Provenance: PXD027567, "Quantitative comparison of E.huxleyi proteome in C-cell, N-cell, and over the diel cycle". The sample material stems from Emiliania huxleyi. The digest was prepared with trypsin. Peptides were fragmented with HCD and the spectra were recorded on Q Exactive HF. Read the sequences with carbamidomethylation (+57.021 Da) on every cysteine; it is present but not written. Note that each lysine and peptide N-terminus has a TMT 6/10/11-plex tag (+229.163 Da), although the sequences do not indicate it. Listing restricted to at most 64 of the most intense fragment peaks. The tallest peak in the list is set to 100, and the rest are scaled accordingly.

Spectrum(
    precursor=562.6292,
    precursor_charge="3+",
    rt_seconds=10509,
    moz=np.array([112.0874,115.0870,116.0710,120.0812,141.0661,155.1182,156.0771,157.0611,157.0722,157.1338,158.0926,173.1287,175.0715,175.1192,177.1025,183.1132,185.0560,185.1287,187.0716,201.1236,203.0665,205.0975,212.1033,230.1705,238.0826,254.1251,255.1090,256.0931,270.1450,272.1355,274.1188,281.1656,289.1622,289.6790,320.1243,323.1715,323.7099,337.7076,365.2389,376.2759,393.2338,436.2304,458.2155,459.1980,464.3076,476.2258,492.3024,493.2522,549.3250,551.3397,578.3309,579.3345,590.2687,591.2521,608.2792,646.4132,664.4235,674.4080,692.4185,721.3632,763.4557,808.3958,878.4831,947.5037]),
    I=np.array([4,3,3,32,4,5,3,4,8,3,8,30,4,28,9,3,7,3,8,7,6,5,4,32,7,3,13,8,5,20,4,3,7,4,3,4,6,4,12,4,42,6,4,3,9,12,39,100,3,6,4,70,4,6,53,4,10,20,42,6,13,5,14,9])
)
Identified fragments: 175.1192 -> y1 +R; 289.1622 -> y2 +N; 436.2304 -> y3 +F; 493.2522 -> y4 +G; 608.2792 -> y5 +D; 721.3632 -> y6 +I; 808.3958 -> y7 +S; 393.2338 -> b1 +Y; 492.3024 -> b2 +V; 579.3345 -> b3 +S; 692.4185 -> b4 +L; 763.4557 -> b5 +A; 878.4831 -> b6 +D; 158.0926 -> y1-NH3; 272.1355 -> y2-NH3; 476.2258 -> y4-NH3; 590.2687 -> y5-H2O; 591.2521 -> y5-NH3; 674.4080 -> b4-H2O; 947.5037 -> b7-H2O; 365.2389 -> a1; 464.3076 -> a2; 551.3397 -> a3; 664.4235 -> a4; 157.1338 -> int. LA-CO; 173.1287 -> int. SL-CO; 175.0715 -> int. DS-CO; 177.1025 -> int. GF-CO; 183.1132 -> int. SL-H2O; 185.0560 -> int. DS-H2O; 185.1287 -> int. LA; 187.0716 -> int. AD; 201.1236 -> int. SL; 203.0665 -> int. DS; 205.0975 -> int. GF; 320.1243 -> int. DGF; 112.0874 -> imm R-NH3; 120.0812 -> imm F; 230.1705 -> whole tag
Candidates, best first:
  YVSLADSIDGFNR	very strong, 99%
Mass error: +2.0 ppm
Intensity explained: 86%
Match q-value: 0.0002
From protein: ATP synthase subunit beta, chloroplastic (atpB, Q4G3C8)
Position in protein: 431-443
Taxon: Emiliania huxleyi
Order not shown by the fragments: none